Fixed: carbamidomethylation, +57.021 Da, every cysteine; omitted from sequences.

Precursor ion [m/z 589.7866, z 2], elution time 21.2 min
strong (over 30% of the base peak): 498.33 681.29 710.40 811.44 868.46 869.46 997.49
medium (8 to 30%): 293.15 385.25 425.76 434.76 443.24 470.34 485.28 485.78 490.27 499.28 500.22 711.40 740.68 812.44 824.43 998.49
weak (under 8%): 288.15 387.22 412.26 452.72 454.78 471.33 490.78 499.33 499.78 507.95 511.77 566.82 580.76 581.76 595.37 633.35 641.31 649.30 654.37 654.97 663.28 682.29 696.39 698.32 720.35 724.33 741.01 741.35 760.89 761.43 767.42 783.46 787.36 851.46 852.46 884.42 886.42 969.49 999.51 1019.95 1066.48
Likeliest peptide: LDRIPDTGEY, probability 0.99
Calculated mass: 1177.5615 Da
Precursor mass error: -2.4 ppm
Species: Homo sapiens
Neutral mass: 1177.559 Da
Order not shown by the fragments: L1-R3
Peak assignments:
  681.29 y6
  385.25 b3 +LDR
  498.33 b4 +I
  595.37 b5 +P
  710.40 b6 +D
  811.44 b7 +T
  868.46 b8 +G
  434.76 b8++
  997.49 b9 +E
  293.15 y2-H2O
  663.28 y6-H2O
  851.46 b8-NH3
  470.34 a4
  783.46 a7
  969.49 a9
  580.76 precursor-H2O++
  682.29 y6 M+1
  711.40 b6 M+1
  812.44 b7 M+1
  869.46 b8 M+1
  998.49 b9 M+1

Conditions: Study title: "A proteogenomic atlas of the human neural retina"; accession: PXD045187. The sample was obtained from Homo sapiens. Recorded for this sample: material: neural retina; clinical group: healthy (no visual impairment). The proteins had been digested by chymotrypsin. The instrument used was timsTOF Pro 2. Fragment m/z values are accurate only to about 0.5.